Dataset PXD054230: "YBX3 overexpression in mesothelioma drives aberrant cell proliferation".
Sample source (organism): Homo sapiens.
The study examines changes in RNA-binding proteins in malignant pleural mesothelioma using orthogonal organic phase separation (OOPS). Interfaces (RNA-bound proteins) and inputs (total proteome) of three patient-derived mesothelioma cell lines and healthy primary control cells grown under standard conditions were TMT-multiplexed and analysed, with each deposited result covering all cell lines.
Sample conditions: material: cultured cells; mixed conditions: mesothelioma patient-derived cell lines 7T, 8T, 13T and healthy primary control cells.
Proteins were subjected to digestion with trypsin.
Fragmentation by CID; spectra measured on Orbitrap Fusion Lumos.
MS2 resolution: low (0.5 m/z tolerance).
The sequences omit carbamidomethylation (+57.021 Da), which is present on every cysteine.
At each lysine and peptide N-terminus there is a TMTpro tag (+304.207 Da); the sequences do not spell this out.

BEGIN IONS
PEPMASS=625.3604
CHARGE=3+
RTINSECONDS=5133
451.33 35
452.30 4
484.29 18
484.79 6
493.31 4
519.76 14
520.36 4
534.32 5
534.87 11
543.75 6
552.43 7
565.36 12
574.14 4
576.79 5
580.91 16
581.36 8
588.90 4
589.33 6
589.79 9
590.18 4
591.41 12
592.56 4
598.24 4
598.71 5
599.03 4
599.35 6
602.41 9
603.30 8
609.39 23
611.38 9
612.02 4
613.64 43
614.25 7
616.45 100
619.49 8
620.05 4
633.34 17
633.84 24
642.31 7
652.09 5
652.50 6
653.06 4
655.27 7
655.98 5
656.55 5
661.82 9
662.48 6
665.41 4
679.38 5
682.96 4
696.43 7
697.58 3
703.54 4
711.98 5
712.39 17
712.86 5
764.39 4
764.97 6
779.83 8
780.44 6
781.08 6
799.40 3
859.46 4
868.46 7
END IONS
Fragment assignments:
451.33  y1
552.43  y2
609.39  y3
868.46  b5
484.29  b6++
519.76  b7++
633.34  b9++
661.82  b10++
712.39  b11++
591.41  y3-H2O
452.30  y1 iso1
592.56  y3-H2O iso1
Best candidate: GDMFLVANLGTK, probability 0.90
Modified residues: only the fixed ones; Elemental formula: C72[13C]14H142N16[15N]4O23S; Monoisotopic mass: 1873.0629 Da; Protein match: Biotinidase (BTD, P43251); Location: 165-176; Neutral mass: 1873.059 Da; Order not fixed by the main ion series: G1-L5, N8-L9